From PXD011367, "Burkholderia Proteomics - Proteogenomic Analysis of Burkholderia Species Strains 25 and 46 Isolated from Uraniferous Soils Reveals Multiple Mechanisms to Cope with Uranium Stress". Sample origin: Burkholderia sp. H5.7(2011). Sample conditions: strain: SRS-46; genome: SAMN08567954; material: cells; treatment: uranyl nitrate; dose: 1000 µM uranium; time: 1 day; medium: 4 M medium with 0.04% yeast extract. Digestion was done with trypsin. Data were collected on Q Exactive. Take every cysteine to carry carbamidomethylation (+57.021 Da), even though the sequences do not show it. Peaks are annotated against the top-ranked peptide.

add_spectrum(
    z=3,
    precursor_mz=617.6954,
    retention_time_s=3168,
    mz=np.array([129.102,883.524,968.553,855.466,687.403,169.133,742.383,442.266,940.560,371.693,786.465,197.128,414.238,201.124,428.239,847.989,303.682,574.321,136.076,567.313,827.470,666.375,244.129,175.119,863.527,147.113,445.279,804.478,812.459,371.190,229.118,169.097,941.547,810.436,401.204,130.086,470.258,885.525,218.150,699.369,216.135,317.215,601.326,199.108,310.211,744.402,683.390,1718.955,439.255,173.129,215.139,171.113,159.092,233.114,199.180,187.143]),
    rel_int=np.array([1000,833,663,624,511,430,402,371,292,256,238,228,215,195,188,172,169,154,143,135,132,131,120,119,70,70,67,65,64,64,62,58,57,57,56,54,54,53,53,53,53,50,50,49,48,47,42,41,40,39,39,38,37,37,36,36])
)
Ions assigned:
147.113  y1 +K
218.150  y2 +A
317.215  y3 +V
445.279  y4 +Q
574.321  y5 +E
687.403  y6 +L
786.465  y7 +V
883.524  y8 +P
442.266  y8++
804.478  y14++
847.989  y15++ +S
244.129  b2 +(carb)-IS
742.383  b6
371.693  b6++
855.466  b7 +L
428.239  b7++
968.553  b8 +L
130.086  y1-NH3
201.124  y2-NH3
129.102  a1
216.135  a2
827.470  a7
940.560  a8
169.133  PV-CO internal
171.113  VA internal
197.128  PV internal
229.118  DL internal
310.211  LPV internal
371.190  LEQ internal
439.255  DLLP internal
470.258  VLEQ internal
567.313  PVLEQ internal
First choice: (carb)-ISNIRDLLPVLEQVAK
Confidence: probable
Runners-up: none found
Formula: C82H143N23O25
Bonds covered: 12 of 15
Precursor neutral mass: 1850.064 Da